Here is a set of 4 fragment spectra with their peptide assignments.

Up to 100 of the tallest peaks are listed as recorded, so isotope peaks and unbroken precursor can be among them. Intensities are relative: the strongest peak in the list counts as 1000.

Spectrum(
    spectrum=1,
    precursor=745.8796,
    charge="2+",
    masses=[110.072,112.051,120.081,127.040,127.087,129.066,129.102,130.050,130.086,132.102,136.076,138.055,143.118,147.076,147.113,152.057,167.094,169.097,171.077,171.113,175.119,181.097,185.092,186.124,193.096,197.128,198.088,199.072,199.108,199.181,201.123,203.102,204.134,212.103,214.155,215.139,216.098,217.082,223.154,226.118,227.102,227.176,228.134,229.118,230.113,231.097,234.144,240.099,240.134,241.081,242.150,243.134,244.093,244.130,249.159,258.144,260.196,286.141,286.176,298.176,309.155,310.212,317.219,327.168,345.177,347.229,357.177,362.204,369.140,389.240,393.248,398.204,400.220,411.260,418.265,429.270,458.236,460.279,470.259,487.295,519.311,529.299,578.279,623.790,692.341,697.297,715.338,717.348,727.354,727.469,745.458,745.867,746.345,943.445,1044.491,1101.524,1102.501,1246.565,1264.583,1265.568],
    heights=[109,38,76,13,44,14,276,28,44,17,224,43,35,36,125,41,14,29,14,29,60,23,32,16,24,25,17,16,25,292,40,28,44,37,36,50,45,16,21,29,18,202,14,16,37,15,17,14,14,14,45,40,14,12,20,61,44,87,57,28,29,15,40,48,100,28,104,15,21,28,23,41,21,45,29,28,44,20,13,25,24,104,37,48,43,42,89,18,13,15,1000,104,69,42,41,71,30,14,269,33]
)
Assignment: LLYGTEVHTDTNK
Confidence: 0.99
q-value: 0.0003; From protein: Chloride intracellular channel protein 1 (Clic1, Q9Z1Q5); Position in protein: 67-79; Protein's organism: Mus musculus
Ions assigned:
* 110.07 = immonium H
* 129.10 = y1-H2O
* 130.09 = y1-NH3
* 136.08 = immonium Y
* 147.11 = y1
* 199.18 = a2
* 227.18 = b2
* 244.13 = y2-NH3
* 345.18 = y3-NH3
* 362.20 = y3
* 578.28 = y5
* 623.79 = y11-H2O++
* 715.34 = y6
* 943.45 = y8
* 1044.49 = y9
* 1101.52 = y10
* 1246.57 = y11-H2O
* 1264.58 = y11

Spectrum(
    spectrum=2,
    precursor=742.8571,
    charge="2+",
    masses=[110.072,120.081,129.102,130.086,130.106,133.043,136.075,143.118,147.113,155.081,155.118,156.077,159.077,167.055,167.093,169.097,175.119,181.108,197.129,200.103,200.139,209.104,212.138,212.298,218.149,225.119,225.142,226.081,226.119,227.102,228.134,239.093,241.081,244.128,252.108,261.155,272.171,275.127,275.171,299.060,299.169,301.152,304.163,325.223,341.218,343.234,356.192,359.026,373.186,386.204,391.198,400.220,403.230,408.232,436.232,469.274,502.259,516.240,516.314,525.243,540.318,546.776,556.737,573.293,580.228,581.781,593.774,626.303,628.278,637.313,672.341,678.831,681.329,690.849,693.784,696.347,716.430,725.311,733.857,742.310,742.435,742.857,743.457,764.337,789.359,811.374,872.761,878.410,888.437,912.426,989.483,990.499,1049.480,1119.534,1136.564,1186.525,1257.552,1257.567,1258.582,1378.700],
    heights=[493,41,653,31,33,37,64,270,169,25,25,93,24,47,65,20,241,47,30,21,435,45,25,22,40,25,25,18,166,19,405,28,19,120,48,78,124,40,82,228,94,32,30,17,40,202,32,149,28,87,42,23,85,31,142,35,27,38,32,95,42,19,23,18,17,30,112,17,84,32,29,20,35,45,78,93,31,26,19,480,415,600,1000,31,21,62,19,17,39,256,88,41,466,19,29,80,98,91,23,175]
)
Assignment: (+57.02)-AVAHHTDC(+57.02)TFIR
Confidence: 0.85
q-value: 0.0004; From protein: 26S proteasome regulatory subunit 8 (Psmc5, P62196); Position in protein: 202-213; Protein's organism: Mus musculus
Ions assigned:
* 110.07 = immonium H
* 120.08 = immonium F
* 133.04 = immonium C(cam)
* 175.12 = y1
* 181.11 = internal-AH-CO
* 200.14 = a2
* 209.10 = internal-AH
* 228.13 = b2
* 299.17 = b3
* 408.23 = a4
* 436.23 = b4
* 516.24 = y8-H2O++
* 525.24 = y8++
* 573.29 = b5
* 593.77 = y9++
* 678.83 = y11++
* 696.35 = y5
* 733.86 = prec-H2O++
* 742.86 = prec++
* 789.36 = b7
* 811.37 = y6
* 912.43 = y7
* 1049.48 = y8
* 1186.53 = y9
* 1257.57 = y10
* 1258.58 = y10 isotope

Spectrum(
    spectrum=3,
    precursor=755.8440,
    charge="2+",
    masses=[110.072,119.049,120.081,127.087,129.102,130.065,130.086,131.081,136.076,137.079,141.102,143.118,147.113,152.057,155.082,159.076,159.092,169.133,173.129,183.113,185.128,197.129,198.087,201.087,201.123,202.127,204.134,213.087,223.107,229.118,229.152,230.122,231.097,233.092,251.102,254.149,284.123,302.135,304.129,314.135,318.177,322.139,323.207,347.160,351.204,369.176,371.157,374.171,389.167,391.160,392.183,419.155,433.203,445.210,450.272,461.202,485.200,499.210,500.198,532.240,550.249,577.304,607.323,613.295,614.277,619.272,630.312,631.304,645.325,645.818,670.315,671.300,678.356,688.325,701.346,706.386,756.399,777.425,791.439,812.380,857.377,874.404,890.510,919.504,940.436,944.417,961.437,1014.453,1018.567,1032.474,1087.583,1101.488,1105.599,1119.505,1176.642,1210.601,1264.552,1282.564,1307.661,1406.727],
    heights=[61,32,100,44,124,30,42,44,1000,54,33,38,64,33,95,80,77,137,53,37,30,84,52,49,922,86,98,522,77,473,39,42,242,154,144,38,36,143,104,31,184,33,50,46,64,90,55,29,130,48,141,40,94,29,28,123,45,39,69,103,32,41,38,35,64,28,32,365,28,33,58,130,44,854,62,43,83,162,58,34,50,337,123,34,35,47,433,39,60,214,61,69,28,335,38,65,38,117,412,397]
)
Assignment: DIYSASWGPTDNGK
Confidence: 0.99
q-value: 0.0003; From protein: Neuroendocrine convertase 2 (Pcsk2, P21661); Position in protein: 262-275; Protein's organism: Mus musculus
Ions assigned:
* 127.09 = internal-GP-CO
* 129.10 = y1-H2O
* 130.09 = y1-NH3
* 131.08 = internal-SA-CO
* 136.08 = immonium Y
* 137.08 = immonium Y isotope
* 147.11 = y1
* 155.08 = internal-GP
* 159.08 = internal-SA
* 159.09 = immonium W
* 201.12 = a2
* 202.13 = a2 isotope
* 204.13 = y2
* 223.11 = internal-YS-CO
* 229.12 = b2
* 230.12 = b2 isotope
* 233.09 = internal-YS-H2O
* 251.10 = internal-YS
* 304.13 = internal-YSA-H2O
* 314.14 = internal-PTD
* 318.18 = y3
* 322.14 = internal-YSA
* 371.16 = internal-GPTD
* 374.17 = b3-H2O
* 392.18 = b3
* 433.20 = y4
* 461.20 = b4-H2O
* 485.20 = internal-PTDNG
* 532.24 = b5-H2O
* 550.25 = b5
* 613.30 = y6-H2O
* 614.28 = y6-NH3
* 619.27 = b6-H2O
* 631.30 = y6
* 670.32 = y7-H2O
* 671.30 = y7-NH3
* 688.33 = y7
* 857.38 = y8-NH3
* 874.40 = y8
* 944.42 = y9-NH3
* 961.44 = y9
* 1032.47 = y10
* 1101.49 = y11-H2O
* 1119.51 = y11
* 1264.55 = y12-H2O
* 1282.56 = y12

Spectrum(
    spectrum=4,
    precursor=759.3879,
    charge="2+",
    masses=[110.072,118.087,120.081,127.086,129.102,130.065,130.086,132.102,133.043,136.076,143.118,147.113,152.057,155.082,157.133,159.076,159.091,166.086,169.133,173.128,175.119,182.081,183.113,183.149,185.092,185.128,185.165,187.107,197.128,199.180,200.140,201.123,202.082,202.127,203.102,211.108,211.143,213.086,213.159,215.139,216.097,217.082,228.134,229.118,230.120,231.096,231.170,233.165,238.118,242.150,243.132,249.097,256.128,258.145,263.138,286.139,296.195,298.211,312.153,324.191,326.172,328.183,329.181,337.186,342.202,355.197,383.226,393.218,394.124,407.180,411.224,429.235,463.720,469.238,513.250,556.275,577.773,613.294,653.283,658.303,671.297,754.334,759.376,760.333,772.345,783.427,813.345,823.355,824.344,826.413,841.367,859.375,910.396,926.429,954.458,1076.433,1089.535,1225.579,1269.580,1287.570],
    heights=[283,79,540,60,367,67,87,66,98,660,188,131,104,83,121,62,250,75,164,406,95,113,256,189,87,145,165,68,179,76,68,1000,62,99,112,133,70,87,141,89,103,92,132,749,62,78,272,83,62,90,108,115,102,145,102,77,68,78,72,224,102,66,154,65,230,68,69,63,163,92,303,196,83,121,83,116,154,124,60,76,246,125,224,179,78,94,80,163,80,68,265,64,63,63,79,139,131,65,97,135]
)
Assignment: EVLSPGTVNSDTSLV
Confidence: 0.90
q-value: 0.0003
Ions assigned:
* 118.09 = y1
* 201.12 = a2
* 202.13 = a2 isotope
* 211.11 = b2-H2O
* 213.16 = y2-H2O
* 229.12 = b2
* 230.12 = b2 isotope
* 231.17 = y2
* 238.12 = internal-PGT-H2O
* 256.13 = internal-PGT
* 258.15 = internal-GTV
* 324.19 = b3-H2O
* 342.20 = b3
* 355.20 = internal-LSPG
* 411.22 = b4-H2O
* 429.24 = b4
* 469.24 = internal-PGTVN
* 556.28 = internal-PGTVNS
* 783.43 = b8
* 1089.54 = y11
* 1269.58 = b13-H2O

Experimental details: The sample under study is from Mus musculus. Proteins were subjected to digestion with trypsin. Instrument: timsTOF. The software merged each recognised isotope cluster into one peak at charge 1.